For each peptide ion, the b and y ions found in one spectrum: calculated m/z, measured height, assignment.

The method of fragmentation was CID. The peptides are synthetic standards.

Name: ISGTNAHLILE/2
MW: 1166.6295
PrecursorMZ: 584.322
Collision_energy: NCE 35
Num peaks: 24
201.123 40 b2
261.145 370 y2
341.169 10 b7++
359.193 10 b4
374.229 20 y3
397.711 20 b8++
454.253 190 b9++
455.753 20 y8++
473.235 20 b5
484.264 20 y9++
487.313 40 y4
510.795 390 b10++
527.780 80 y10++
544.273 20 b6
624.372 40 y5
681.331 40 b7
695.409 40 y6
794.416 120 b8
809.452 50 y7
907.500 999 b9
910.499 20 y8
967.521 200 y9
1020.584 360 b10
1054.553 100 y10

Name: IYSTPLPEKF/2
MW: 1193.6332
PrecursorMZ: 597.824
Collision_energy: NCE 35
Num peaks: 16
277.155 360 b2
294.181 90 y2
364.187 80 b3
423.224 10 y3
465.234 60 b4
515.284 110 b9++
520.277 569 y4
541.282 30 y9++
633.361 30 y5
675.371 210 b6
730.413 500 y6
831.461 120 y7
901.467 120 b8
918.493 999 y8
1029.562 100 b9
1081.556 50 y9

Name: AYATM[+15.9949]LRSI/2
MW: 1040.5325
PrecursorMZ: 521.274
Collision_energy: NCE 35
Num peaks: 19
219.134 240 y2
235.108 420 b2
306.145 190 b3
318.181 20 y5++
368.705 70 y6++
375.235 310 y3
404.223 330 y7++
407.193 90 b4
412.210 100 b7++
455.726 260 b8++
485.755 150 y8++
488.319 470 y4
554.228 180 b5
635.354 240 y5
667.312 130 b6
736.402 539 y6
807.439 999 y7
823.413 490 b7
910.445 80 b8

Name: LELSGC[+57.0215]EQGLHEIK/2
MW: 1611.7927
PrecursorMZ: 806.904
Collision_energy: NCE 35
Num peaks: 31
243.134 60 b2
260.197 60 y2
356.218 30 b3
389.239 70 y3
443.250 20 b4
500.271 10 b5
526.298 260 y4
557.271 30 y9++
585.782 110 y10++
612.788 20 b11++
629.298 210 y11++
639.382 70 y5
660.302 40 b6
677.309 150 b12++
685.840 999 y12++
696.404 260 y6
733.851 30 b13++
750.362 110 y13++
789.345 150 b7
824.462 100 y7
917.403 60 b8
953.505 150 y8
974.425 30 b9
1087.509 80 b10
1113.536 120 y9
1170.557 310 y10
1224.568 200 b11
1257.589 290 y11
1353.610 190 b12
1370.673 90 y12
1466.694 140 b13

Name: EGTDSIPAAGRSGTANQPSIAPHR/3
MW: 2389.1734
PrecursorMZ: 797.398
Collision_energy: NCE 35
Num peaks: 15
389.222 10 y7++
409.231 20 y3
480.268 30 y4
596.315 10 y11++
603.262 40 b6
771.352 10 b8
774.903 60 y15++
777.437 120 y7
810.422 20 y16++
845.940 20 y17++
894.467 999 y18++
951.009 40 y19++
991.482 10 b21++
994.525 50 y20++
1052.038 20 y21++

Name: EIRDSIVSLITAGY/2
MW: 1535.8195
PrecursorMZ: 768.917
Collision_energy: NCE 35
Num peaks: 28
239.103 60 y2
310.140 90 y3
399.235 20 b3
411.187 370 y4
507.285 70 b9++
514.262 40 b4
524.271 240 y5
563.827 130 b10++
601.294 40 b5
614.351 240 b11++
637.356 220 y6
647.854 40 y12++
649.869 260 b12++
678.380 400 b13++
704.396 90 y13++
714.378 220 b6
724.388 380 y7
813.446 450 b7
823.456 120 y8
900.479 110 b8
936.540 30 y9
1013.563 440 b9
1023.572 10 y10
1126.647 999 b10
1227.694 210 b11
1294.700 20 y12
1298.731 50 b12
1355.753 10 b13

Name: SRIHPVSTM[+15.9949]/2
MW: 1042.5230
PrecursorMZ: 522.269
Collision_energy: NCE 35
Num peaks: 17
166.053 90 y1
244.140 30 b2
267.101 80 y2
345.706 90 b6++
354.133 150 y3
357.224 30 b3
389.222 40 b7++
439.746 60 b8++
453.201 20 y4
494.283 999 b4
550.254 649 y5
591.336 20 b5
687.313 20 y6
690.405 460 b6
777.437 80 b7
800.397 20 y7
878.484 60 b8

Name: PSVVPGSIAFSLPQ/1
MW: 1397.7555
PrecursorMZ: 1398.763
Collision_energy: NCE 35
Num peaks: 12
537.303 30 b6
591.314 10 y5
624.335 20 b7
737.419 80 b8
808.456 60 b9
919.488 30 y9
955.525 210 b10
1016.541 370 y10
1042.557 150 b11
1115.609 40 y11
1155.641 999 b12
1252.694 40 b13

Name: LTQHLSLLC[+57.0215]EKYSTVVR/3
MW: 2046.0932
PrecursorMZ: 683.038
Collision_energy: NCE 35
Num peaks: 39
215.139 13 b2
240.632 26 b4++
274.187 13 y2
297.174 26 b5++
340.690 38 b6++
343.198 26 b3
362.703 38 y6++
373.256 38 y3
397.232 13 b7++
426.751 128 y7++
453.774 77 b8++
474.303 102 y4
480.257 115 b4
491.272 51 y8++
533.789 243 b9++
561.336 295 y5
571.287 154 y9++
593.341 282 b5
598.311 90 b10++
627.829 243 y10++
662.358 295 b11++
724.399 602 y6
727.887 999 y12++
743.890 64 b12++
784.429 807 y13++
787.406 51 b13++
793.457 128 b7
837.930 51 b14++
852.494 692 y7
887.464 64 b15++
906.541 192 b8
916.988 397 y15++
936.998 77 b16++
967.512 77 y16++
981.536 102 y8
1066.571 102 b9
1141.567 51 y9
1195.614 90 b10
1323.709 13 b11